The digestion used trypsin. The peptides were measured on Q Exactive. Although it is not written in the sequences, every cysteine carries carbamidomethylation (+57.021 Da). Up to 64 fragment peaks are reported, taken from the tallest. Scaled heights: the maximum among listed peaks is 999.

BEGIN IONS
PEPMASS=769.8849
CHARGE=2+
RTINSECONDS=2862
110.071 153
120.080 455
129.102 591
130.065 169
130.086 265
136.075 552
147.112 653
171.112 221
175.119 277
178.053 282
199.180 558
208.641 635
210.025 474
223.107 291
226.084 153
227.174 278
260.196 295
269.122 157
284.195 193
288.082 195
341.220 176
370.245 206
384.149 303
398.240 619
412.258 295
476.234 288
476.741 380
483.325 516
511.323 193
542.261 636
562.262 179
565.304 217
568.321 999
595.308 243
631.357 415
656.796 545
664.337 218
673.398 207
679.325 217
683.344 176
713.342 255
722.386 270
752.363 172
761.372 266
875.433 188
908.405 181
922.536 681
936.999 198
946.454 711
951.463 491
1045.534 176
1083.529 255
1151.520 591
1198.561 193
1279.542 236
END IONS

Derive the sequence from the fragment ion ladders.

The precursor ion (m/z 769.8849, charge 2+) has a neutral mass of 1537.755 Da.

y ladder, starting at 19.018 for water plus a proton, read from the C-terminus:
y1 147.112: +128.094 = K
y2 260.196: +113.084 = L/I
y 631.357: +371.161 = a stretch that the mass alone does not identify
y 875.433: +244.076 = a gap, perhaps D + E, or M(+15.99) + P
y 946.454: +71.021 = A
y 1083.529: +137.075 = H
y 1198.561: +115.032 = D
Difference between MH+ and the last y ion: 340.20 = a stretch that the mass alone does not identify

b series, read from the N-terminus, beginning at a proton (1.007):
b2 227.174: +226.167 = a gap consistent with L/I + L/I
b3 341.220: +114.046 = N
b 664.337: +323.117 = a stretch that the mass alone does not identify
b 908.405: +244.068 = a gap, perhaps D + E
b 1151.520: +243.115 = a gap, perhaps D + K, or G + W, or R + S
Going from the last b ion to the whole peptide (MH+ minus water): 369.23 = a stretch that the mass alone does not identify

Across the two ladders, b 1151.520 to the complement of y 260.196: 128.05 = Q

Combined: <gap 226.167>NDHA<gap 244.068><gap 243.115>QLK. These steps give only the mass of each gap. I and L are not distinguished.

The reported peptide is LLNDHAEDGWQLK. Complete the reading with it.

The gap of 226.167 is LL, calculated 226.168.
The gap of 244.068 is ED, calculated 244.070.
The gap of 243.115 is GW, calculated 243.101.
Peptide mass: 1537.753 Da (calculated).

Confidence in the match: 0.99
Peak assignments: 147.112 y1, 260.196 y2, 631.357 y5, 875.433 y7, 946.454 y8, 1083.529 y9, 542.261 y9(2+), 1198.561 y10, 656.796 y11(2+), 713.342 y12(2+), 227.174 b2, 341.220 b3, 664.337 b6, 908.405 b8, 1151.520 b10, 129.102 y1-18, 130.086 y1-17, 370.245 y3-18, 199.180 a2, 761.372 precursor-17(2+), 110.071 immonium H